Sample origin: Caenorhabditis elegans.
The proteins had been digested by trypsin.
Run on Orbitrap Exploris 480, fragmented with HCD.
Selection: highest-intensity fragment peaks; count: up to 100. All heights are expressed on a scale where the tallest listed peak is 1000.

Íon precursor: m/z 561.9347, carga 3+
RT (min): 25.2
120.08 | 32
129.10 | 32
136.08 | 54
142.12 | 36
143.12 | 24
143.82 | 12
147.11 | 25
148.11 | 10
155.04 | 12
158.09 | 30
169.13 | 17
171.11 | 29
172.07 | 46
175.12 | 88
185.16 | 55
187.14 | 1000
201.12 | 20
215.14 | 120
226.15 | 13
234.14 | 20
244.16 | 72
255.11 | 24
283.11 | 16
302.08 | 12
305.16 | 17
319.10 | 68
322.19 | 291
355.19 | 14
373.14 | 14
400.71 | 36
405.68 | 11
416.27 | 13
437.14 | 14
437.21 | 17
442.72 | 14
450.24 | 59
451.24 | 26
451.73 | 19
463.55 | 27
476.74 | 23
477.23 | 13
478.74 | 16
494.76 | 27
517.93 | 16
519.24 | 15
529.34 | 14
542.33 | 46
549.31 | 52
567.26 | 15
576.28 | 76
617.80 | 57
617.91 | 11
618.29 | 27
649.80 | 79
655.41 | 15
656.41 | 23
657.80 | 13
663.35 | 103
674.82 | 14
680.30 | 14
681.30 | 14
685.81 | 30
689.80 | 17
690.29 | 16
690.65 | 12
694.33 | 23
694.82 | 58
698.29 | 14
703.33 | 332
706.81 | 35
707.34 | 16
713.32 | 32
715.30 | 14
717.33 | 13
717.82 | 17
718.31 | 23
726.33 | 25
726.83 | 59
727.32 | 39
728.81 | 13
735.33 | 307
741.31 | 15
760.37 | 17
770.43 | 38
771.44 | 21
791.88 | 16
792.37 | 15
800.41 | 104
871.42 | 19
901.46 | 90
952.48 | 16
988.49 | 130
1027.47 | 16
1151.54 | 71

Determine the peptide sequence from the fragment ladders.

The 3+ precursor at m/z 561.9347 corresponds to a neutral mass of 1682.782 Da.

y series from the C-terminal end, starting value H2O + H+ (19.018):
y1 175.12: +156.10 = R
y2 322.19: +147.07 = F
y3 450.24: +128.05 = Q
y4 549.31: +99.07 = V
y5 663.35: +114.04 = N
y6 800.41: +137.06 = H
y7 901.46: +101.05 = T
y8 988.49: +87.03 = S
y9 1151.54: +163.05 = Y
Gap between the last y ion and the whole peptide (MH+): 532.25 = a stretch of undetermined residues

So far the sequence reads {532.25}YSTHNVQFR, with masses in place of the unread parts.

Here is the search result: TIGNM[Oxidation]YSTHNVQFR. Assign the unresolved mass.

532.25 Da is TIGNM[Oxidation], whose residues add up to 532.232.
The peptide's calculated mass is 1682.783 Da.

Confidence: firm
Peak annotations:
mz,ion
120.08,F immonium
136.08,Y immonium
143.12,IG-CO internal
158.09,y1-NH3
171.11,IG internal
172.07,GN internal
175.12,y1
187.14,a2
215.14,b2
244.16,a3
305.16,y2-NH3
319.10,GNM[Oxidation] internal
322.19,y2
400.71,y6(2+)
442.72,y7-NH3(2+)
450.24,y3
451.24,y7(2+)
494.76,y8(2+)
549.31,y4
576.28,y9(2+)
617.80,y10-CH4SO(2+)
649.80,y10(2+)
663.35,y5
674.82,y11-CH4SO(2+)
703.33,y12-CH4SO(2+)
706.81,y11(2+)
726.33,y12-H2O(2+)
726.83,y12-NH3(2+)
735.33,y12(2+)
791.88,y13(2+)
800.41,y6
901.46,y7
988.49,y8
1151.54,y9